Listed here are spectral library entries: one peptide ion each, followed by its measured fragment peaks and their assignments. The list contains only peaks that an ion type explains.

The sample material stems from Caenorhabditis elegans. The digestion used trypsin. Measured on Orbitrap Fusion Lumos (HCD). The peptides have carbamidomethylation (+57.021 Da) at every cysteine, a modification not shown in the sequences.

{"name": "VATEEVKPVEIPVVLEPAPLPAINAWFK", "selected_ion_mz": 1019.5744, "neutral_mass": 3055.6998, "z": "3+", "x": [141.103,169.098,169.134,183.150,185.166,197.129,211.145,213.161,243.135,282.182,296.199,326.174,342.204,372.168,379.237,396.227,409.284,439.259,467.265,473.764,480.263,530.251,538.326,551.304,578.828,589.332,598.334,611.307,629.317,646.860,647.365,653.347,665.345,696.397,757.421,778.433,946.518,953.529,1082.577,1156.657,1167.670,1177.642,1195.660,1227.687,1307.707,1324.746,1391.778,1453.785,1490.848,1732.964], "height": [0.063,0.128,0.180,0.142,0.070,0.354,0.106,0.071,0.068,0.068,0.284,0.113,0.049,0.056,0.125,0.054,0.083,0.129,0.092,0.167,0.069,0.130,0.121,0.074,0.051,0.047,0.073,0.073,0.146,0.138,0.150,0.059,0.116,0.104,0.070,0.086,0.847,0.075,0.292,0.531,0.053,0.067,0.720,0.098,0.060,1.000,0.189,0.069,0.078,0.051], "assignment": ["internal PA-CO","internal PA","internal PV-CO","internal IP-CO","internal VL-CO","internal PV","internal IP","internal VL","internal EI","internal APL","internal PVV","internal PVE","internal VEI","internal NAW","internal PAPL","internal PAIN","internal IPVV","internal PVEI","internal PAINA","y8²⁺","y3","b5","internal PVVLE","y4","y10²⁺","b11-H2O²⁺","b11²⁺","b6-H2O","b6","b12²⁺","b12²⁺ M+1","internal PAINAW","y5","b13²⁺","b7","y6","y8","b9","b10","y10","a11","b11-H2O","b11","y11","y12-NH3","y12","b13","y13","b14","b16"]}
How sure: very high

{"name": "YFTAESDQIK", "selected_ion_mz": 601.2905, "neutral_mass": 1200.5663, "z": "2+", "x": [120.081,136.076,221.129,249.124,283.145,311.140,371.231,388.257,394.176,437.223,503.286,510.757,590.318,719.360,790.397,891.444,1038.508], "height": [0.153,0.389,0.078,0.069,0.863,0.205,0.063,0.062,0.052,0.057,0.060,0.100,0.213,0.271,0.406,1.000,0.137], "assignment": ["imm F","imm Y","internal FT-CO","internal FT","a2","b2","y3-NH3","y3","b3-H2O","y8-H2O²⁺","y4","y9-H2O²⁺","y5","y6","y7","y8","y9"]}
How sure: very high

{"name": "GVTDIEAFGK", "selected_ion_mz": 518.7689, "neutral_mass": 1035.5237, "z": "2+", "x": [120.081,129.103,130.087,147.113,157.098,187.109,204.135,258.147,351.205,422.243,509.769,533.277,551.287,664.372,779.401,880.448], "height": [0.200,0.980,0.089,0.265,0.336,0.206,0.195,0.079,0.311,0.271,0.205,0.091,0.401,0.612,0.437,1.000], "assignment": ["imm F","a2","y1-NH3","y1","b2","y2-NH3","y2","b3","y3","y4","precursor-H2O²⁺","y5-H2O","y5","y6","y7","y8"]}
How sure: very high

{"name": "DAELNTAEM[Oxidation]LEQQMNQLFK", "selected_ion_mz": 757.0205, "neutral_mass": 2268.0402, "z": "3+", "x": [120.081,129.102,130.086,147.113,159.077,187.072,261.128,294.182,316.115,535.332,649.373,780.411,891.448,908.467,1019.513,1036.532,1165.563], "height": [0.424,0.214,0.229,0.732,0.885,0.902,0.398,0.616,0.957,0.557,0.764,0.789,0.366,0.749,0.643,1.000,0.783], "assignment": ["imm F","y1-H2O","y1-NH3","y1","a2","b2","internal M[Oxidation]L","y2","b3","y4","y5","y6","y7-NH3","y7","y8-NH3","y8","y9"]}
How sure: very high